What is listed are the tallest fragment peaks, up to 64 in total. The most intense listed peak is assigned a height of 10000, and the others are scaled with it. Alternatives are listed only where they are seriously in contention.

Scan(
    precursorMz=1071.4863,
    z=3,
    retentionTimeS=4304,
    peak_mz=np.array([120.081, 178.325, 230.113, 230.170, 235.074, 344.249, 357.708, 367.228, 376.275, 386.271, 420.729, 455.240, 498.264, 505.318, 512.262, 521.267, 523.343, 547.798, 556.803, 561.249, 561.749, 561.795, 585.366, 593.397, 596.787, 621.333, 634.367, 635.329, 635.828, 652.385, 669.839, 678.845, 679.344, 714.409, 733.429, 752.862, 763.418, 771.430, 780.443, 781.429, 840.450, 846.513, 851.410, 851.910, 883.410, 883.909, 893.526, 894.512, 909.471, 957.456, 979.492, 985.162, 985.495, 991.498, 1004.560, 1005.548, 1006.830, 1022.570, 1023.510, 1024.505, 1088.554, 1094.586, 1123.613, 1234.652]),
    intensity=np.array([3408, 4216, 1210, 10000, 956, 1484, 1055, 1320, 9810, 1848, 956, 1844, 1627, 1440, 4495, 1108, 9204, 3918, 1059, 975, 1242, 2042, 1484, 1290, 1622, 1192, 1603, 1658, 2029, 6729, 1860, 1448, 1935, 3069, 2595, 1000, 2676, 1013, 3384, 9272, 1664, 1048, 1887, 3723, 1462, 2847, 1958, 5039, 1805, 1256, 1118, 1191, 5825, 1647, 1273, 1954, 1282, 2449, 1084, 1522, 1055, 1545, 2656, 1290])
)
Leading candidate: (tmt)-RAGAEGS(ph)SNVFSM(ox)FDQT(ph)QIQ(deam)EFK(tmt)
Certainty: likely
Competing matches: (tmt)-RAGAEGS(ph)SNVFSM(ox)FDQT(ph)Q(deam)IQEFK(tmt) (long shot)
Observed mass: 3211.437 Da
Fragment ions (first sequence): 230.170 cleaved tag, 376.275 y1, 781.429 y4, 523.343 y2, 652.385 y3, 894.512 y5, 120.081 imm(F), 714.409 b5, 763.418 y4-H2O, 1022.570 y6, 1005.548 y6-NH3, 386.271 b1, 840.450 b7-H3PO4, 585.366 b4, 1004.560 y6-H2O, 561.749 b9-H2O 2+ isotope, 521.267 b9-H3PO4 2+, 357.708 b5 2+, 771.430 b6, 561.249 b9-H2O 2+, 235.074 int(SM(ox)), 420.729 b7-H3PO4 2+

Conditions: The biological source of the sample is Mus musculus. Sample conditions: strain: C57BL/6J; material: quadriceps muscle; extract: TiO2 phosphopeptide enrichment (acetyl-lysine flow-through); sex: male; mixed groups: young, aged, aged + Corylin, pooled reference. Protein digestion was performed with trypsin. Data acquired on Orbitrap Fusion Lumos.